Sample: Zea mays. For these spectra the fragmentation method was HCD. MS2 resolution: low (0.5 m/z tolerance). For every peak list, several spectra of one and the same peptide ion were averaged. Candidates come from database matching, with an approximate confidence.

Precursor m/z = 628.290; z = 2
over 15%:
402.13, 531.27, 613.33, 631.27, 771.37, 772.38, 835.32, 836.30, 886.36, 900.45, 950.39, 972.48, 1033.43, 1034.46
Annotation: 402.13 (y3), 613.33 (y5-H2O), 631.27 (y5), 835.32 (y7), 836.30 (y7 iso1), 950.39 (y8)
Top hit: SAFDGM[+15.9949]TQLNR
Confidence: 90%
PTMs: oxidation on M6; Molecular formula: C51H82N16O19S; Calculated mass: 1254.5663 Da; Share of listed intensity explained: 50%; Order not shown by the fragments: S1-F3, G5-M6, T7-Q8, L9-R11